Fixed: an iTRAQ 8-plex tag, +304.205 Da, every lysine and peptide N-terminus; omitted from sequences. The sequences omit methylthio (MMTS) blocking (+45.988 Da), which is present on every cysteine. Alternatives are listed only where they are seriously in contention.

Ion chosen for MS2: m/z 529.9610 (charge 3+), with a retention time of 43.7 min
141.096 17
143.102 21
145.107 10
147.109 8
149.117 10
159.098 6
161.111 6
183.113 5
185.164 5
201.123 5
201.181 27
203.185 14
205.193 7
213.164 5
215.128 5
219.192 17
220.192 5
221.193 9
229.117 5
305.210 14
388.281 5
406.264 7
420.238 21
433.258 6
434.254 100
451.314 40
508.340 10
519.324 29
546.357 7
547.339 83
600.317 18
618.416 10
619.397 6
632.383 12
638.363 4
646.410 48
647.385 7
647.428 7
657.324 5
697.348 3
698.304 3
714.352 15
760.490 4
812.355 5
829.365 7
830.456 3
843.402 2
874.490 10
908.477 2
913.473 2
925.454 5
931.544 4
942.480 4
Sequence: ELVLDNCK
Match probability: 98%
Modifications: only the fixed ones; Formula: C54[13C]14H118N16[15N]2O20S2; Calculated mass: 1586.8622 Da; Precursor mass error: -0.6 ppm; Measured neutral mass: 1586.861 Da
Peak annotations:
int(LD-CO) 201.123
int(LD) 229.117
intact tag 305.210
a1 406.264
b1 434.254
y1 451.314
b2 547.339
y2 600.317
a3 618.416
b3 646.410
y3 714.352
y4-NH3 812.355
y5-NH3 925.454
y5 942.480

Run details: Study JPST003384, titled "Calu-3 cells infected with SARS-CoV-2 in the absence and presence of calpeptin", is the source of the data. Taxon: Homo sapiens. Recorded for this sample: strain: Calu-3; material: cells. Cleavage enzyme: trypsin. Recorded on TripleTOF 5600.